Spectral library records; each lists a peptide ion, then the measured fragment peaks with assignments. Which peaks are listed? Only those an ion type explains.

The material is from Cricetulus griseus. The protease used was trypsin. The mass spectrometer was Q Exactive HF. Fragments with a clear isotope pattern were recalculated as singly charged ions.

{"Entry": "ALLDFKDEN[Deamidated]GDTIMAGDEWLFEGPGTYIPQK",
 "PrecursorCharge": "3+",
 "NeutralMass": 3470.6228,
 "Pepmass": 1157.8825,
 "mz_values": [147.113, 157.134, 159.092, 185.129, 198.124, 226.119, 244.129, 245.077, 258.145, 272.175, 275.171, 300.170, 354.212, 372.224, 375.131, 419.190, 485.308, 903.497, 932.472, 960.515, 1047.511, 1089.566, 1219.560, 1236.628, 1302.584, 1320.590, 1349.723, 1433.690],
 "intensity_values": [32, 40, 189, 42, 40, 246, 27, 28, 58, 50, 52, 27, 35, 999, 31, 34, 112, 115, 69, 353, 37, 87, 32, 240, 47, 43, 95, 56],
 "ion": ["y1", "a2", "imm W", "b2", "int(PQ-CO)", "int(PQ)", "int(KD)", "int(DE)", "y2-NH3", "int(WL-CO)", "y2", "int(WL)", "y3-H2O", "y3", "int(MAGD)", "int(PGTY)", "y4", "y8", "b8", "y9", "b9", "y10", "b11", "y11", "b12-H2O", "b12", "y12", "b13"]}
Confidence in the match: confident, 98%